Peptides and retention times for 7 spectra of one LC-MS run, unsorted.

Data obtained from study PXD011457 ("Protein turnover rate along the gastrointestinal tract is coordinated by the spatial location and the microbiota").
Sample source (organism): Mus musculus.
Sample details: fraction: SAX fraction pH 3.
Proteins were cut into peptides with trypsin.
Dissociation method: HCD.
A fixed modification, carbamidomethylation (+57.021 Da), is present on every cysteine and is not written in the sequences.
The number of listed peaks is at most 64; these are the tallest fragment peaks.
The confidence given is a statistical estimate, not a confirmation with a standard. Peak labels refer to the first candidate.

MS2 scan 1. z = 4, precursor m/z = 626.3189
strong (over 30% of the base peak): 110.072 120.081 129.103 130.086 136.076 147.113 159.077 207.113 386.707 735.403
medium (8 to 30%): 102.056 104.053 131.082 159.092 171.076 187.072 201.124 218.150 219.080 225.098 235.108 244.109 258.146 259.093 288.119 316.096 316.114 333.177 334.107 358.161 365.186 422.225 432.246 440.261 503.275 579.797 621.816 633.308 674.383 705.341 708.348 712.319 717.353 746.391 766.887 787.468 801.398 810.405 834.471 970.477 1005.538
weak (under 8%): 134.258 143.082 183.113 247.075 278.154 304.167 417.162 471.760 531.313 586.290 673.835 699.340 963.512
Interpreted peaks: y1 = 147.113; y5 = 633.308; y6 = 746.391; y8 = 970.477; b7^2+ = 386.707; b8^2+ = 422.225; b9^2+ = 471.760; b11^2+ = 579.797; b13^2+ = 673.835; b14^2+ = 717.353; b15^2+ = 766.887; b16^2+ = 810.405; b17^3+ = 586.290; b20^3+ = 705.341; y1-H2O = 129.103; y1-NH3 = 130.086; y2-H2O = 258.146; y6-NH3^2+ = 365.186; b14-H2O^2+ = 708.348; b16-H2O^2+ = 801.398; precursor-H2O^4+ = 621.816; int(IED) = 358.161; imm. E = 102.056; imm. H = 110.072
Proposed sequence: RSLRGSDAVSETSSVSHIEDLEK [very strong, 99%]
RT (min): 45.5

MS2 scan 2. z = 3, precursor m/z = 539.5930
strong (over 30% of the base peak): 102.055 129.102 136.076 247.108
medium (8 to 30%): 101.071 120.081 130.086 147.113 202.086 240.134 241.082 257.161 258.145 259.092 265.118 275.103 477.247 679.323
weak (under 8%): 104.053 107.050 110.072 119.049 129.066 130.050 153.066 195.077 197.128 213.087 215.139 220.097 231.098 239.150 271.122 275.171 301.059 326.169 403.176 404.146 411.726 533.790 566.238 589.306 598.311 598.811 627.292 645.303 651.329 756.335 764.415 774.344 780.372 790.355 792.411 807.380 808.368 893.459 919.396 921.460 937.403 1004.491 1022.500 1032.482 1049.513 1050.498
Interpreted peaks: y1 = 147.113; y2 = 275.171; y6^2+ = 411.726; y7^2+ = 477.247; y8^2+ = 533.790; y9^2+ = 598.311; y1-H2O = 129.102; y1-NH3 = 130.086; y2-H2O = 257.161; y2-NH3 = 258.145; y9-H2O^2+ = 589.306; b2-H2O = 275.103; b3-H2O = 404.146; a1 = 102.055; a2 = 265.118; int(EE-CO) = 231.098; int(EE-H2O) = 241.082; int(EE) = 259.092; int(MRD) = 403.176; int(MRDY) = 566.238; imm. Q = 101.071; imm. M = 104.053; imm. Y = 136.076; y9^2+ isotope = 598.811
Proposed sequence: EYEEIMRDYIQK [very strong, 99%]
RT (min): 53.8

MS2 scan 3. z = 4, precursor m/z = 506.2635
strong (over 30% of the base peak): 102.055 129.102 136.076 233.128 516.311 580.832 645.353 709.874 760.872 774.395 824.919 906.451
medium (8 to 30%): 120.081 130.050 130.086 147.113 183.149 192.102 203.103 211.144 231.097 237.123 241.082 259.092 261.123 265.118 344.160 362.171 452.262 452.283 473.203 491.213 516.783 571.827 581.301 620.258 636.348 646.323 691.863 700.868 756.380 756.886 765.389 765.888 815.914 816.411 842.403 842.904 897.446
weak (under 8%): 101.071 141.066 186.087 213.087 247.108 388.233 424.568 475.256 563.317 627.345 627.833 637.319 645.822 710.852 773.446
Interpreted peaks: y1 = 147.113; y7^2+ = 452.283; y8^2+ = 516.311; y9^2+ = 580.832; y10^2+ = 645.353; y11^2+ = 709.874; y12^2+ = 774.395; y13^2+ = 824.919; y14^2+ = 906.451; b2 = 211.144; b4 = 475.256; b13^2+ = 816.411; y1-H2O = 129.102; y1-NH3 = 130.086; y2-NH3 = 261.123; y6-NH3 = 773.446; y9-H2O^2+ = 571.827; y10-H2O^2+ = 636.348; y11-H2O^2+ = 700.868; y12-H2O^2+ = 765.389; y12-NH3^2+ = 765.888; y13-H2O^2+ = 815.914; y14-H2O^2+ = 897.446; a2 = 183.149; int(TE-CO) = 203.103; int(TE-H2O) = 213.087; int(TE) = 231.097; int(YT-CO) = 237.123; int(EE-H2O) = 241.082; int(YT-H2O) = 247.108; int(EE) = 259.092; int(YT) = 265.118; int(PYT-H2O) = 344.160; int(PYT) = 362.171; int(PYTE) = 491.213; int(PYTEE) = 620.258; imm. Q = 101.071; imm. E = 102.055; imm. Y = 136.076
Proposed sequence: LPYTEEEEQLSRRIMK [very strong, 99%]
RT (min): 61.7

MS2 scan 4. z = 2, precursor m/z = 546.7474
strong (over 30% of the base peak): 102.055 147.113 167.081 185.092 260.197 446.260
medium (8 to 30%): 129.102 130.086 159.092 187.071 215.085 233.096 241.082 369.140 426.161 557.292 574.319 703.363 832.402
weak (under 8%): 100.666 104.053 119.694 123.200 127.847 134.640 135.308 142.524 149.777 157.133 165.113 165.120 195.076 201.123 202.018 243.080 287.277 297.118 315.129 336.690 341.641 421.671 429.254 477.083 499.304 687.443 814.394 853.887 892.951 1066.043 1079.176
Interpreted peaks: y1 = 147.113; y2 = 260.197; y4 = 446.260; y5 = 574.319; y6 = 703.363; y7 = 832.402; y1-H2O = 129.102; y1-NH3 = 130.086; y5-NH3 = 557.292; y7-H2O = 814.394; b2-H2O = 243.080; a1 = 102.055; a2 = 233.096; int(GE) = 187.071; int(EQG-H2O) = 297.118; int(EQG) = 315.129; imm. M = 104.053
Proposed sequence: EMEEQGEIK [very strong, 99%]
RT (min): 10.5

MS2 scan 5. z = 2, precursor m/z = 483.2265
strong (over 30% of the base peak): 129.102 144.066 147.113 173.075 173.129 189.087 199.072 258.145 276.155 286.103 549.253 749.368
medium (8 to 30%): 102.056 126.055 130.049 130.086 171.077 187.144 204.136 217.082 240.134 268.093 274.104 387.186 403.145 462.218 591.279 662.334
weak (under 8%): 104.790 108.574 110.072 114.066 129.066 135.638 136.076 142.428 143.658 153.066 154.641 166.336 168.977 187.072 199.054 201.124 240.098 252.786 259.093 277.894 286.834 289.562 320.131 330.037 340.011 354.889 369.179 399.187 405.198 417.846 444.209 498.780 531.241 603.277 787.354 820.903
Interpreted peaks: y1 = 147.113; y2 = 276.155; y3 = 405.198; y4 = 462.218; y5 = 549.253; y6 = 662.334; y7 = 749.368; b2 = 217.082; y1-H2O = 129.102; y1-NH3 = 130.086; y2-H2O = 258.145; y3-H2O = 387.186; y4-H2O = 444.209; y5-H2O = 531.241; b2-H2O = 199.072; b3-H2O = 286.103; b4-H2O = 399.187; a2 = 189.087; int(SL-CO) = 173.129; int(GE) = 187.072; int(SL) = 201.124; int(EE) = 259.093; int(SGE) = 274.104; int(SGEE) = 403.145; imm. E = 102.056
Proposed sequence: DTSLSGEEK [very strong, 99%]
RT (min): 7.1

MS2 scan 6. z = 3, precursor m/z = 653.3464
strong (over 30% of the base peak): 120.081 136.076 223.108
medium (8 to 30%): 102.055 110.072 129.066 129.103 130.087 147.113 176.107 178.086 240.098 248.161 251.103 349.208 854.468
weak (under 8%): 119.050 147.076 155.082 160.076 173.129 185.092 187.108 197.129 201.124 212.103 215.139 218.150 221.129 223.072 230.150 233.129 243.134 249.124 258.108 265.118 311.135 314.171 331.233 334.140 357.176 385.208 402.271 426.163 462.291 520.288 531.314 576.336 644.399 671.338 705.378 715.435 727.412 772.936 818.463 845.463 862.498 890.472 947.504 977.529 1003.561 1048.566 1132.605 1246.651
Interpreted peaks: y1 = 147.113; y2 = 248.161; y3 = 349.208; y4 = 462.291; y5 = 576.336; y6 = 705.378; y7 = 818.463; y8 = 947.504; y13^2+ = 772.936; y14^2+ = 854.468; b2 = 251.103; y1-H2O = 129.103; y1-NH3 = 130.087; y2-H2O = 230.150; y14-H2O^2+ = 845.463; a2 = 223.108; int(TV-CO) = 173.129; int(LT-H2O) = 197.129; int(TV) = 201.124; int(LT) = 215.139; int(LE) = 243.134; int(YT) = 265.118; int(LEN) = 357.176; int(YTVR) = 520.288; imm. E = 102.055; imm. Y = 136.076
Proposed sequence: SYYTVRQLELENLTTK [very strong, 99%]
RT (min): 64.7

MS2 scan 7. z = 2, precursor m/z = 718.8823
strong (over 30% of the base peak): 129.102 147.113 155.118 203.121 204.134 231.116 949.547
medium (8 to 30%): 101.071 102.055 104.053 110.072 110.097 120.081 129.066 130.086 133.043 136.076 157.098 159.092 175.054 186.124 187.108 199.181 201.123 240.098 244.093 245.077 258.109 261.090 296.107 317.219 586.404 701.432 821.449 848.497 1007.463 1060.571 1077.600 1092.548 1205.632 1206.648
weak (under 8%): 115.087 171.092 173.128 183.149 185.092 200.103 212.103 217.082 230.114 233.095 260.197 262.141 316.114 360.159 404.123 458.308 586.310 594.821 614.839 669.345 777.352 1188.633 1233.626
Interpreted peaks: y1 = 147.113; y2 = 204.134; y3 = 317.219; y5 = 586.404; y6 = 701.432; y7 = 848.497; y8 = 949.547; y9 = 1077.600; y10 = 1206.648; y11^2+ = 669.345; b2 = 231.116; b3 = 360.159; b8 = 1007.463; b10 = 1233.626; y1-H2O = 129.102; y1-NH3 = 130.086; y2-H2O = 186.124; y2-NH3 = 187.108; y9-NH3 = 1060.571; y10-H2O = 1188.633; y10-H2O^2+ = 594.821; a2 = 203.121; a10 = 1205.632; int(QT-H2O) = 212.103; int(QT) = 230.114; int(ME-CO) = 233.095; int(EQ-H2O) = 240.098; int(EQ) = 258.109; int(ME) = 261.090; imm. Q = 101.071; imm. E = 102.055; imm. M = 104.053; imm. F = 120.081
Proposed sequence: VMEQTFDRLIGK [very strong, 99%]
RT (min): 56.5